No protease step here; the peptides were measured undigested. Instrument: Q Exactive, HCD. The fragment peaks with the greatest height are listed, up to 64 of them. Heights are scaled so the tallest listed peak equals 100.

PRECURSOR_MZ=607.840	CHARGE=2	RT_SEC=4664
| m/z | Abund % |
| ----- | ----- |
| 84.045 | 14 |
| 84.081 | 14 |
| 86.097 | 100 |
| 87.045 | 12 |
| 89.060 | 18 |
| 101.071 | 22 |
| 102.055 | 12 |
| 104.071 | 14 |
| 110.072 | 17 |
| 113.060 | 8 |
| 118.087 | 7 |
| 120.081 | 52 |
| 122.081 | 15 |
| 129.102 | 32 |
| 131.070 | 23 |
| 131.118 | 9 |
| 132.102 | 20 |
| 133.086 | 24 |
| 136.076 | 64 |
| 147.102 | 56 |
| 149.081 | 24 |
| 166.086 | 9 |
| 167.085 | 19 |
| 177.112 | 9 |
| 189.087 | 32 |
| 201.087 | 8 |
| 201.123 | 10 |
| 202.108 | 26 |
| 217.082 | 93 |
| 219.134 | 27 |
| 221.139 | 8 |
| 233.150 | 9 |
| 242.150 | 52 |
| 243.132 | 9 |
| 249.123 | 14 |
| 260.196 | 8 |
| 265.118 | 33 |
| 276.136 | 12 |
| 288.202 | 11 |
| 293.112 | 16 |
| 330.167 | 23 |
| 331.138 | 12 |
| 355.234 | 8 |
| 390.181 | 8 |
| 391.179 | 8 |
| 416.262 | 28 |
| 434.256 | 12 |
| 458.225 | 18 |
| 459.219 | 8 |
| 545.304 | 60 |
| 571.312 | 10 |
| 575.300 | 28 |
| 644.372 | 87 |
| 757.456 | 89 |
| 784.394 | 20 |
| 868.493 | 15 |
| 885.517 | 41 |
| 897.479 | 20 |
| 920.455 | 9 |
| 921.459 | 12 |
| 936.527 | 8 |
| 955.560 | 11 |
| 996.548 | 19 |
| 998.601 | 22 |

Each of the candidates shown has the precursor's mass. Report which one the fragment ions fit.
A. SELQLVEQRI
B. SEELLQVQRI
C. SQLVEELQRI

Option A: SELQLVEQRI.

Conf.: very strong
Marked peaks: 86.097 immonium L/I; 217.082 b2; 757.456 y6; 644.372 y5; 545.304 y4; 242.150 int(LQ); 885.517 y7; 189.087 a2; 416.262 y3; 330.167 b3; 998.601 y8; 101.071 immonium Q; 132.102 y1; 458.225 b4; 868.493 y7-NH3; 84.045 immonium E-H2O; 434.256 y7-H2O 2+; 102.055 immonium E; 288.202 y2; 571.312 b5; 243.132 int(EL); 355.234 int(LQL)